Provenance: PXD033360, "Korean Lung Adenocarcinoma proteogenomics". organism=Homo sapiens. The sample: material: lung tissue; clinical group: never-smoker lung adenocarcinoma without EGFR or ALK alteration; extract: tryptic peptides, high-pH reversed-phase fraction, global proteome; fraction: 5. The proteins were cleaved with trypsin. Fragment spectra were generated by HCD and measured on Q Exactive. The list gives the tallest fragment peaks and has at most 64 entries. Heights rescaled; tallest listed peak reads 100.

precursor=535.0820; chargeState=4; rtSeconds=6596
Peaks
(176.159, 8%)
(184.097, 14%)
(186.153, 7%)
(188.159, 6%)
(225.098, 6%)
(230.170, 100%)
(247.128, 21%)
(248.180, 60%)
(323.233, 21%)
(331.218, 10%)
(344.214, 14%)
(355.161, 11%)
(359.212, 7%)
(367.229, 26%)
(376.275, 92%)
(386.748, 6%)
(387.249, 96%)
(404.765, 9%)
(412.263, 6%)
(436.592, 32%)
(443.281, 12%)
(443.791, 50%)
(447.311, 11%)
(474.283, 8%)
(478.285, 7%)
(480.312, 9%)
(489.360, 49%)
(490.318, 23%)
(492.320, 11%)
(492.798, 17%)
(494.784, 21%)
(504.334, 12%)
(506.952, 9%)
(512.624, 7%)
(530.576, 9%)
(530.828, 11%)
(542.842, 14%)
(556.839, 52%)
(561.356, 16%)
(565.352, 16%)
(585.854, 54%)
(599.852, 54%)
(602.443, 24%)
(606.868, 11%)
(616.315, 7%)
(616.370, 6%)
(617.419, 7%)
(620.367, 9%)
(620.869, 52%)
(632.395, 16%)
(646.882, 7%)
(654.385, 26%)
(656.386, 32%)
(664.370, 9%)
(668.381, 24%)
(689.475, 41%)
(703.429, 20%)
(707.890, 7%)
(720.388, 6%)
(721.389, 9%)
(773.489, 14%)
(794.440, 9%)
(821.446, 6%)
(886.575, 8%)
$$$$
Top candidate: [TMT6plex]-K[TMT6plex]ADLPEQAHSIIK[TMT6plex]
Reliability: fairly confident
Modifications: a TMT 6/10/11-plex tag on the N-terminus, a TMT 6/10/11-plex tag on K1 and a TMT 6/10/11-plex tag on K13
Formula: C88[13C]12H168N21[15N]3O26
Error: +5.3 ppm
Share of listed intensity explained: 49%
Bonds covered: 10 of 12
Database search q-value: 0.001
From protein: Apoptotic protease-activating factor 1 (APAF1, O14727)
Residues: 303-315
Species: Homo sapiens
Peak annotations:
- HS internal, 225.10
- whole tag, 230.17
- PEQ internal, 355.16
- y1, 376.28
- b3(2+), 387.25
- y5-18(2+), 404.77
- b4(2+), 443.79
- y2, 489.36
- b5(2+), 492.32
- b10(3+), 512.62
- p-18(4+), 530.58
- p-18(4+) 13C, 530.83
- b6(2+), 556.84
- y3, 602.44
- b7(2+), 620.87
- b8(2+), 656.39
- y4, 689.48
- b3, 773.49
- b4, 886.58